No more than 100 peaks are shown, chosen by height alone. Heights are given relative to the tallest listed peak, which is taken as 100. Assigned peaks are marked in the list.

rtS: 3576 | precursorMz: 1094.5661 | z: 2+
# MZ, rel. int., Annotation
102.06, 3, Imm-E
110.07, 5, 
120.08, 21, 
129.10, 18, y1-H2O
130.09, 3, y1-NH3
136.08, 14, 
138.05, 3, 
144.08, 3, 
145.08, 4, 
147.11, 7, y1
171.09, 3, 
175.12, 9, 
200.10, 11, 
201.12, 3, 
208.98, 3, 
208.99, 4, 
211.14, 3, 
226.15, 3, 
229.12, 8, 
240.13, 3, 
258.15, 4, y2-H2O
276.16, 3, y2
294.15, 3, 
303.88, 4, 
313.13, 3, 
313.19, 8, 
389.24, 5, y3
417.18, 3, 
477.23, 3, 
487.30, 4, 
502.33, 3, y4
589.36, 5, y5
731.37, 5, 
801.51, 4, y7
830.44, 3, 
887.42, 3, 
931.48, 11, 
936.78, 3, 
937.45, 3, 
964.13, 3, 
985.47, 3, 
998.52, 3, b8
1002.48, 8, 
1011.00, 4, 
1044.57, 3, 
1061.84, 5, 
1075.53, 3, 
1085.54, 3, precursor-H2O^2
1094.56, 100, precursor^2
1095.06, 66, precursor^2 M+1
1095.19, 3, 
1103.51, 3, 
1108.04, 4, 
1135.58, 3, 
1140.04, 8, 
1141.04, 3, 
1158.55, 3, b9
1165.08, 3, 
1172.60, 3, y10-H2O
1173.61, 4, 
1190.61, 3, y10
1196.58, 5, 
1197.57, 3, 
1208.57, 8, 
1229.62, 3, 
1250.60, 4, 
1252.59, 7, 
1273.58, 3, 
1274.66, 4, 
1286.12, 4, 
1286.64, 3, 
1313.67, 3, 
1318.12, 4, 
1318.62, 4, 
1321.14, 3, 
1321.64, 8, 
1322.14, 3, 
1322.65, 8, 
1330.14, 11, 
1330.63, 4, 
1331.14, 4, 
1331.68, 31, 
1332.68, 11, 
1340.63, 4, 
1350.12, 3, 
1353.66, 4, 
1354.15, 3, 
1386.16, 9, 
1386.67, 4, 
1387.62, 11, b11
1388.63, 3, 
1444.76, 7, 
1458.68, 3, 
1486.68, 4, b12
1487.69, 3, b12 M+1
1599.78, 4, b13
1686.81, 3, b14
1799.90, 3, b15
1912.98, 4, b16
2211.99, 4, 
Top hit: (fo)-IETELRDIC(cam)NDVLSLLEK (fair, 65%); else IET(fo)ELRDIC(cam)NDVLSLLEK (speculative, 10%); else anything else (speculative, 25%)
The fragments leave the site open.
Precursor neutral mass: 2187.118 Da

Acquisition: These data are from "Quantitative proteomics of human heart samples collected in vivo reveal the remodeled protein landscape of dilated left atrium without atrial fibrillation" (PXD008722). In terms of species, the sample is from Homo sapiens. Conditions of this sample: material: right atrium biopsy; clinical group: mitral valve regurgitation; fraction: 4. The protease here was trypsin. Note that the data were acquired on Q Exactive with HCD fragmentation.